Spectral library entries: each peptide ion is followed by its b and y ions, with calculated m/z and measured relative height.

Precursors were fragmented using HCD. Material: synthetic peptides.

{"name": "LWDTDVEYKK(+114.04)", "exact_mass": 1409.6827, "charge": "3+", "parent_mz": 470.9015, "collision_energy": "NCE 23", "x": [261.156, 276.661, 300.171, 389.251, 390.716, 415.198, 448.230, 498.753, 516.245, 552.314, 556.267, 631.272, 649.307, 681.357, 730.341, 780.425, 895.452, 996.500, 1111.527], "height": [11, 3, 53, 11, 6, 12, 7, 6, 4, 43, 58, 38, 100, 57, 12, 16, 20, 6, 5], "label": ["y1", "y3²⁺", "b2", "y2", "y5²⁺", "b3", "y6²⁺", "y7²⁺", "b4", "y3", "y8²⁺", "b5", "y9²⁺", "y4", "b6", "y5", "y6", "y7", "y8"]}

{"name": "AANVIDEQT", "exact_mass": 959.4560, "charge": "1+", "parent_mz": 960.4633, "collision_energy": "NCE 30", "x": [143.081, 248.124, 257.124, 356.193, 469.277, 492.194, 584.304, 605.278, 713.346], "height": [4, 4, 68, 100, 16, 3, 6, 4, 11], "label": ["b2", "y2", "b3", "b4", "b5", "y4", "b6", "y5", "b7"]}

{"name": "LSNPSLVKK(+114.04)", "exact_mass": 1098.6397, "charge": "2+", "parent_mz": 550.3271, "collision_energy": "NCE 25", "x": [201.123, 261.156, 315.166, 389.251, 393.248, 450.269, 488.319, 493.785, 499.251, 601.403, 612.335, 688.435, 711.404, 785.488, 899.531, 986.563], "height": [11, 7, 14, 14, 32, 45, 12, 7, 2, 8, 2, 13, 2, 100, 17, 11], "label": ["b2", "y1", "b3", "y2", "y6²⁺", "y7²⁺", "y3", "y8²⁺", "b5", "y4", "b6", "y5", "b7", "y6", "y7", "y8"]}

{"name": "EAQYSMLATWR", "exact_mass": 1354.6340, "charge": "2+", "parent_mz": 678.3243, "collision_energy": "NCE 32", "x": [175.119, 201.087, 329.146, 361.198, 462.246, 492.209, 533.283, 579.241, 646.367, 777.408, 864.440, 894.403, 1027.503, 1155.562], "height": [17, 5, 23, 10, 24, 3, 47, 2, 45, 40, 100, 9, 77, 11], "label": ["y1", "b2", "b3", "y2", "y3", "b4", "y4", "b5", "y5", "y6", "y7", "b8", "y8", "y9"]}

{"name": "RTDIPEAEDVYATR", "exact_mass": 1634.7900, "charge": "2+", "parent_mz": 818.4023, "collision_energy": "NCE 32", "x": [175.119, 258.156, 276.167, 347.204, 373.183, 486.267, 510.267, 514.238, 563.772, 575.772, 609.336, 712.362, 724.362, 783.400, 853.405, 912.442, 924.442, 1027.469, 1053.485, 1126.537, 1150.537, 1263.622, 1289.601, 1360.638, 1378.649, 1461.686, 1479.696], "height": [32, 5, 8, 3, 100, 28, 5, 4, 3, 4, 72, 13, 11, 3, 3, 9, 15, 66, 4, 17, 50, 53, 7, 7, 5, 8, 12], "label": ["y1", "b2", "y2", "y3", "b3", "b4", "y4", "b9²⁺", "b10²⁺", "y10²⁺", "y5", "b6", "y6", "b7", "y7", "b8", "y8", "b9", "y9", "b10", "y10", "y11", "b11", "b12", "y12", "b13", "y13"]}

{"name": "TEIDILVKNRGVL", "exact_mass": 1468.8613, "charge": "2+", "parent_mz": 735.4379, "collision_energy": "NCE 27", "x": [132.102, 231.098, 231.170, 344.182, 444.293, 449.795, 459.209, 506.337, 558.336, 563.851, 572.293, 591.846, 620.393, 669.891, 685.377, 686.431, 784.445, 785.499, 898.583, 1011.667, 1126.694, 1239.778], "height": [11, 79, 12, 15, 6, 7, 77, 49, 42, 26, 43, 13, 90, 42, 31, 76, 10, 90, 100, 36, 53, 14], "label": ["y1", "b2", "y2", "b3", "y4", "y8²⁺", "b4", "y9²⁺", "y5", "y10²⁺", "b5", "b10²⁺", "y11²⁺", "b12²⁺", "b6", "y6", "b7", "y7", "y8", "y9", "y10", "y11"]}

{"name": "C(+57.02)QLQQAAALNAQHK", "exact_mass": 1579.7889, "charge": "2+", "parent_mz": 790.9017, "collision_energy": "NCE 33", "x": [147.113, 284.172, 289.096, 402.181, 412.230, 483.267, 526.286, 530.239, 597.310, 646.857, 658.298, 710.394, 729.335, 781.432, 800.372, 852.469, 871.409, 923.506, 1051.564, 1179.623, 1292.707], "height": [4, 21, 100, 44, 6, 11, 1, 13, 21, 2, 5, 17, 4, 24, 3, 33, 3, 36, 20, 13, 16], "label": ["y1", "y2", "b2", "b3", "y3", "y4", "y10²⁺", "b4", "y5", "y12²⁺", "b5", "y6", "b6", "y7", "b7", "y8", "b8", "y9", "y10", "y11", "y12"]}